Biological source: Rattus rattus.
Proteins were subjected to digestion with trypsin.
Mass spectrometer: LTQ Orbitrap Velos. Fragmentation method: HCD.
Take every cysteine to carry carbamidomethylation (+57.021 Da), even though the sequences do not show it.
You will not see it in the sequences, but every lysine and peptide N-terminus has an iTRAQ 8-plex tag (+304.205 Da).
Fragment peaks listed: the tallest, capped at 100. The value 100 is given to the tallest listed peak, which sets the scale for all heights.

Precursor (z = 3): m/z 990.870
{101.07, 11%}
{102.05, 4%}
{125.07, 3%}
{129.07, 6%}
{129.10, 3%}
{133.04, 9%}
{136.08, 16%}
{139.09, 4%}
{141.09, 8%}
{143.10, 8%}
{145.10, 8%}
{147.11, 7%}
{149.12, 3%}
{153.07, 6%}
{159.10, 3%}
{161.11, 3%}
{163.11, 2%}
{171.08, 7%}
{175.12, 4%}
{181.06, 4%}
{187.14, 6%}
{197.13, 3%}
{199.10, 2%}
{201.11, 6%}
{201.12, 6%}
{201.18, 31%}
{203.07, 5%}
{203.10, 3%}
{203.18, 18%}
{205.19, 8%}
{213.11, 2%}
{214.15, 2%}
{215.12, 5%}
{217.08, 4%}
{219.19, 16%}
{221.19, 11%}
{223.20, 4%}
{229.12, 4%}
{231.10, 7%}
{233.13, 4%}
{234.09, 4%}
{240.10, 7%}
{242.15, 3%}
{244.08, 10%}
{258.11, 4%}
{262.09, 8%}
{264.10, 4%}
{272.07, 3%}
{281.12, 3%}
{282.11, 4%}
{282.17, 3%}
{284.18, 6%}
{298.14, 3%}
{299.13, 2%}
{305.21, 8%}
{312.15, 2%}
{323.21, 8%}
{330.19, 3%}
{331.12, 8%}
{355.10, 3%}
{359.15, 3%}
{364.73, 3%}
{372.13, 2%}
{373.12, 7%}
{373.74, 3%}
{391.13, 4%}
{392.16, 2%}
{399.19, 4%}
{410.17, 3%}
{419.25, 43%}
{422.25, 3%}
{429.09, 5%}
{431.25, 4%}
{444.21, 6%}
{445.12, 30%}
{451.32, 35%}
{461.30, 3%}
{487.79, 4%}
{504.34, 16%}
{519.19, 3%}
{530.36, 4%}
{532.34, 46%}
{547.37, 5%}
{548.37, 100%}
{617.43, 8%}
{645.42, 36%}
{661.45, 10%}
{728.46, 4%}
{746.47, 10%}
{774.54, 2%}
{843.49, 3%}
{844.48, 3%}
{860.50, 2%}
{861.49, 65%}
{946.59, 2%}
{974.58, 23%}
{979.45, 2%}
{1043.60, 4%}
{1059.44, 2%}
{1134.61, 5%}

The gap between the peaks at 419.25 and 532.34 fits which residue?
It works out to 113.09, which fits leucine or isoleucine (L/I) (residue mass 113.08).

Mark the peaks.
101.07 (immonium Q), 102.05 (immonium E), 133.04 (immonium C(cam)), 201.12 (internal-LS), 203.07 (internal-SD), 203.10 (internal-TE-CO), 214.15 (internal-QL-CO), 217.08 (internal-TD), 229.12 (internal-DI), 231.10 (internal-TE), 234.09 (internal-CT-CO), 240.10 (internal-EQ-H2O), 242.15 (internal-QL), 258.11 (internal-EQ), 262.09 (internal-CT), 305.21 (tag ion), 331.12 (internal-SDQ), 359.15 (internal-TEQ), 373.12 (internal-CTE-H2O), 391.13 (internal-CTE), 419.25 (b1), 444.21 (internal-LSDQ), 451.32 (y1), 504.34 (a2), 519.19 (internal-CTEQ), 530.36 (y2-H2O), 532.34 (b2), 548.37 (y2), 617.43 (a3), 645.42 (b3), 661.45 (y3), 728.46 (b4-H2O), 746.47 (b4), 774.54 (y4), 843.49 (b5-H2O), 844.48 (b5-H2O 13C), 861.49 (b5), 946.59 (a6), 974.58 (b6), 1134.61 (b7)

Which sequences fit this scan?
NLITDICTEQCTLSDQLLPK
Conf.: 90%

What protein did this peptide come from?
Nck-associated protein 1 (Nckap1, P55161, Rattus norvegicus), residues 612 to 631.